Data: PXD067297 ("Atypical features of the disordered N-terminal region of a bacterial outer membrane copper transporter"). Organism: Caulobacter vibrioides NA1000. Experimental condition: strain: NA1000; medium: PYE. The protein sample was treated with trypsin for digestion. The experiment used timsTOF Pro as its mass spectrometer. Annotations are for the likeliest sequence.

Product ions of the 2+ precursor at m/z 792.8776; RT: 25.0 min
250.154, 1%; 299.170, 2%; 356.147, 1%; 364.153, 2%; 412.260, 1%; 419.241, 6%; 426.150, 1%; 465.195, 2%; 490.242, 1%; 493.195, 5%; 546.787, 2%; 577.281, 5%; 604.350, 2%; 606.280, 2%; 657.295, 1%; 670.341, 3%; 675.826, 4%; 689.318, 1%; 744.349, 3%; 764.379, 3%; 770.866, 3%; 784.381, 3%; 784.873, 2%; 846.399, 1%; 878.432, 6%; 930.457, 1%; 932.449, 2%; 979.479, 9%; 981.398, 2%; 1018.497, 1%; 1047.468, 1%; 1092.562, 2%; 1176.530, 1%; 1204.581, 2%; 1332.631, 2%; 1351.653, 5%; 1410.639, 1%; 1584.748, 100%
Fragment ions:
| m/z | ion |
|---|---|
| 419.241 | y_3 |
| 604.350 | y_4 |
| 764.379 | y_5 |
| 878.432 | y_6 |
| 979.479 | y_7 |
| 490.242 | y_7^2 |
| 1092.562 | y_8 |
| 546.787 | y_8^2 |
| 675.826 | y_10^2 |
| 364.153 | b_3 |
| 493.195 | b_4 |
| 606.280 | b_5 |
| 981.398 | b_8 |
| 1410.639 | b_11 |
| 1204.581 | y_9-17 |
| 1332.631 | y_10-18 |
| 689.318 | b_6-18 |
| 465.195 | a_4 |
| 1584.748 | precursor |
Best match: AYEEITNC(+57.02)K(+57.02)PFR
Chance of being right: 0.90
Elemental formula: C69H105N19O22S | Monoisotopic mass: 1583.7402 Da | Error: +0.3 ppm | Intensity explained: 79% | Bonds covered: 9 of 11 | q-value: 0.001 | Source protein: TonB-dependent outer membrane receptor ChvT (chvT, A0A0H3CCA6) | Position in protein: 592-603 | Observed mass: 1583.741 Da | Order not shown by the fragments: A1-Y2, P10-F11